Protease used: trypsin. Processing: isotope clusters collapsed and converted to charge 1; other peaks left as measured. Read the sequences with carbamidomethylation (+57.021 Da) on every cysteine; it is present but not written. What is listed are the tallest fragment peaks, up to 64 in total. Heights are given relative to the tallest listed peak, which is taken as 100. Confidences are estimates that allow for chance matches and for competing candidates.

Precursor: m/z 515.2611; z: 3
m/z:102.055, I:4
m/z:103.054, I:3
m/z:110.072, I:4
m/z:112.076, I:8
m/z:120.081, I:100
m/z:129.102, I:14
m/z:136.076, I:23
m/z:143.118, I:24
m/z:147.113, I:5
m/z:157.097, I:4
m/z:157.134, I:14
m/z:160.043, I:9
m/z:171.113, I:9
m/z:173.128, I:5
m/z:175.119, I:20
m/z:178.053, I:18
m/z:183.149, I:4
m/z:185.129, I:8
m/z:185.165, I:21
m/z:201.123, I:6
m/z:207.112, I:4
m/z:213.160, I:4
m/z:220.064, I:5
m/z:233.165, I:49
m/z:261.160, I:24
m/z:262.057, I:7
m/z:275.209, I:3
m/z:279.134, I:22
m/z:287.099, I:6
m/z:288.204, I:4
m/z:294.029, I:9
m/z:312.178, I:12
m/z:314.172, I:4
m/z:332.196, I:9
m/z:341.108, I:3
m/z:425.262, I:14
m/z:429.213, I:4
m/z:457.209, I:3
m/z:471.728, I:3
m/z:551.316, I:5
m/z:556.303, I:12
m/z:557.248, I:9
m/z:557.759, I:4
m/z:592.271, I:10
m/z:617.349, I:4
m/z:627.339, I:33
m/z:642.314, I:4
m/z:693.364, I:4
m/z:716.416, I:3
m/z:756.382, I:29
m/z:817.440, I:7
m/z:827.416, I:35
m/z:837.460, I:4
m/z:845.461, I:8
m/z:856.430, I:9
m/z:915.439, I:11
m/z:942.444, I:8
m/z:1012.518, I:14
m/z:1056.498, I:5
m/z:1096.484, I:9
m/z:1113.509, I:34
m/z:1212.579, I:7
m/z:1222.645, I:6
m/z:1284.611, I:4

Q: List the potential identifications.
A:
- FLAVGNDAEAMLHR, probability 0.99

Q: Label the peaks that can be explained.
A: 120.081 = imm F | 233.165 = a2 | 827.416 = y7 | 1113.509 = y10 | 627.339 = y5 | 756.382 = y6 | 261.160 = b2 | 143.118 = internal-AV-CO | 175.119 = y1 | 157.134 = internal-LA-CO | 129.102 = internal-VG-CO | 425.262 = y3 | 312.178 = y2 | 556.303 = y4 | 171.113 = internal-AV | 332.196 = b3 | 1096.484 = y10-NH3 | 942.444 = y8 | 185.129 = internal-LA | 1212.579 = y11 | 287.099 = internal-GND | 1056.498 = y9 | 110.072 = imm H | 642.314 = y12++ | 102.055 = imm E | 314.172 = y5++ | 157.097 = internal-VG | 471.728 = y8++

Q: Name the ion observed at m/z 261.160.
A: The annotation at m/z 261.160 is b2, which stands for the first 2 residues (FL), charge 1+.

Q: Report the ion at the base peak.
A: Identity of m/z 120.081: imm F - the immonium ion of phenylalanine.